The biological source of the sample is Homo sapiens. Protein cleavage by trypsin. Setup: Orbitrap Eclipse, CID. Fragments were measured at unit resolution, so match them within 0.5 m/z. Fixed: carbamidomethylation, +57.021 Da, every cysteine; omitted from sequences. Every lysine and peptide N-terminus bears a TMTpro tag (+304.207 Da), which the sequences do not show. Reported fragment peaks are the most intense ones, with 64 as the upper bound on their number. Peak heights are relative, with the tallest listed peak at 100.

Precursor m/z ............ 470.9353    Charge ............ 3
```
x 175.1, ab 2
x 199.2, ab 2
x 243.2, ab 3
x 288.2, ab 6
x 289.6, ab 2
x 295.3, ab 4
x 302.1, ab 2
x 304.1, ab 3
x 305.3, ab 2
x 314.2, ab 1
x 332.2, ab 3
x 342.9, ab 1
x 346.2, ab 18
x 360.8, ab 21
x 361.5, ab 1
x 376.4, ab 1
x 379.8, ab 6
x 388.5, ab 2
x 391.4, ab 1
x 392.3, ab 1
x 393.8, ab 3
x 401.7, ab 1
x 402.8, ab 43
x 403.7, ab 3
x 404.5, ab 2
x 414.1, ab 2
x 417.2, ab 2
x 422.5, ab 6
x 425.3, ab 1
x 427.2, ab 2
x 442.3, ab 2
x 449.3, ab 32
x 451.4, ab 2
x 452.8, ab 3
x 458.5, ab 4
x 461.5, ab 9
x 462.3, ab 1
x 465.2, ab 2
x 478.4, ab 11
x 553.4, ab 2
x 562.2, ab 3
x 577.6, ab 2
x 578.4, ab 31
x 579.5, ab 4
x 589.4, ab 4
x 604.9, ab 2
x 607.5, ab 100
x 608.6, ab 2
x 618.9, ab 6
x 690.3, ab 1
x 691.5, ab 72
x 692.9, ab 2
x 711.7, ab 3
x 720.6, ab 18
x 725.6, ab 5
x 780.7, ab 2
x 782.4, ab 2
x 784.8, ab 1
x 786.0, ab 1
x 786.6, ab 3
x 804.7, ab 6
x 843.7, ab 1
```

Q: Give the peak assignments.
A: 288.2: y2, 346.2: b4^2, 360.8: y6^2, 417.2: y7^2, 449.3: b2, 578.4: b3, 579.5: b3+i, 618.9: b9^2, 691.5: b4, 720.6: y6

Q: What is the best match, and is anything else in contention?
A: SGEIFGIDLR [very high]

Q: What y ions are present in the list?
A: y2, y6 and y7.

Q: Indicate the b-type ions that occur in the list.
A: b2, b3, b4 and b9.

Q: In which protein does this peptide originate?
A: DDB1- and CUL4-associated factor 4-like protein 2 (DCAF4L2, Q8NA75), residues 245 to 254.